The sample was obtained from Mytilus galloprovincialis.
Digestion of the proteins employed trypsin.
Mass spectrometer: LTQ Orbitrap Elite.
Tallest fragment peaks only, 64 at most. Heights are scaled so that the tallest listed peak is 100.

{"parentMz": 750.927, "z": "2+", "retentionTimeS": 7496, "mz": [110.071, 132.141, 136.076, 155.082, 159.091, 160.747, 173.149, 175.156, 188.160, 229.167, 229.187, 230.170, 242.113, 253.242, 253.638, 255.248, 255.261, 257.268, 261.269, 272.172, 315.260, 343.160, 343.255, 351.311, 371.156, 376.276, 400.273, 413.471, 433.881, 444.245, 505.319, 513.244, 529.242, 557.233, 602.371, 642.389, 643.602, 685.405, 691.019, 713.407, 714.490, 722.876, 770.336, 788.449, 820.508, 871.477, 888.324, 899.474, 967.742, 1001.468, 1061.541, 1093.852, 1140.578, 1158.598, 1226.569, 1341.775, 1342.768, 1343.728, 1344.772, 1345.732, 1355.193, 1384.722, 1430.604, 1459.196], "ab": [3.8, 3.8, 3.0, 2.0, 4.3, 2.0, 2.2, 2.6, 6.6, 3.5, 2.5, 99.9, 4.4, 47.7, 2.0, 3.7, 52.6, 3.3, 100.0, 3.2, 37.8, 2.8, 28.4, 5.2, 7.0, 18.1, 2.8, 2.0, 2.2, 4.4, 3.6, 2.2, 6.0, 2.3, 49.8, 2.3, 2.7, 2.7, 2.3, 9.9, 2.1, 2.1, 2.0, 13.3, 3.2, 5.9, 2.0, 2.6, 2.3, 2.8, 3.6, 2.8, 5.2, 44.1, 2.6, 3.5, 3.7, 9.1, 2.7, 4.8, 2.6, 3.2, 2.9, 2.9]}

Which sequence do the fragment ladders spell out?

With a charge of 2+, the precursor at m/z 750.927 amounts to 1499.839 Da as a neutral molecule.

The y ions, taken from the C-terminus, build up from water plus a proton (19.018):
y1 376.276: +357.258 = K(+229.16)
y2 505.319: +129.043 = E
y3 602.371: +97.052 = P
y4 788.449: +186.078 = W
y 1061.541: +273.092 = possibly S + W (order not shown)
y 1158.598: +97.057 = P
Remaining mass between the last y ion and MH+: 342.25 = L/I with the terminal +229.16

b ladder, read from the N-terminal end, beginning with a proton (1.007):
b1 343.255: +342.248 = L/I with the terminal +229.16
b 713.407: +370.152 = a gap that this step does not resolve
b 899.474: +186.067 = W
Going from the last b ion to the whole peptide (MH+ minus water): 583.36 = a gap that this step does not resolve

These singly charged ions give only part of the sequence: (tmt)-LP{273.092}WPEK(tmt). L = Leu or Ile.

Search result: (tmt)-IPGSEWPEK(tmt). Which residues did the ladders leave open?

273.092 = GSE (calculated 273.096)
The whole peptide comes to 1499.839 Da, against 1499.839 measured.

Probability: 99%
Matched peaks:
230.17 whole tag
602.37 y3
1158.60 y8
315.26 a1
343.26 b1
376.28 y1
788.45 y4
713.41 b5
371.16 internal PGSE
1140.58 y8-H2O
242.11 internal PGS
159.09 immonium W
505.32 y2
1061.54 y7
685.41 a5
899.47 b6
557.23 internal PGSEW